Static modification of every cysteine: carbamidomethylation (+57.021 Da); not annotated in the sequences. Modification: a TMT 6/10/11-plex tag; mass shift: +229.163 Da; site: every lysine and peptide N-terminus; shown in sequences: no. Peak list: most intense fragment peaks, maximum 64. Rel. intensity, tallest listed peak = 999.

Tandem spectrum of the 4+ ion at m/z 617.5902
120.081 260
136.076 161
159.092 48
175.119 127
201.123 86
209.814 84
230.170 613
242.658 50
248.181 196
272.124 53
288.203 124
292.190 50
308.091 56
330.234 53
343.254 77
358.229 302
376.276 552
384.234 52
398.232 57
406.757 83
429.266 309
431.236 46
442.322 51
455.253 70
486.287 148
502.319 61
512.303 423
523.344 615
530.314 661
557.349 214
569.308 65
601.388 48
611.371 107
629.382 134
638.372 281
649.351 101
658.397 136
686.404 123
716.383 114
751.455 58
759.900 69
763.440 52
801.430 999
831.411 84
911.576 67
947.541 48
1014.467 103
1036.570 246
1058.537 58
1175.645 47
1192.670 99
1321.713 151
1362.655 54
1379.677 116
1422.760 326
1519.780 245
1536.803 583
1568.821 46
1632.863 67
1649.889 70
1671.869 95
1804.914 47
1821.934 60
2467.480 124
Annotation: 376.276 (y1 +K), 523.344 (y2 +F), 638.372 (y3 +D), 751.455 (y4 +L), 358.229 (b1 +Q), 429.266 (b2 +A), 530.314 (b3 +T), 629.382 (b4 +V), 686.404 (b5 +G), 801.430 (b6 +D), 1568.821 (b13), 512.303 (b3-H2O), 611.371 (b4-H2O), 330.234 (a1), 502.319 (a3), 601.388 (a4), 201.123 (int. TV), 272.124 (int. VGD), 120.081 (immonium F), 230.170 (tag ion)
Likeliest peptide: QATVGDINTERPGM(ox)LDFK via the M+1 peak
Estimated confidence: 75%
Not ruled out: QATVGDINTERP(ox)GMLDFK via the M+1 peak, probability 15%
The fragments leave the site open.

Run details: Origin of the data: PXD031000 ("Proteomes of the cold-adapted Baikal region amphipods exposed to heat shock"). Conditions of this sample: organism: Gammarus lacustris; material: whole body; mixed conditions: heat shock (24.6 °C, 24 h), control 6 °C before and after exposition, pooled reference. Digestion was done with trypsin. Acquisition was done on Q Exactive. These are deconvoluted peaks, so an ion of higher charge, the precursor included, can appear at its 1+ m/z.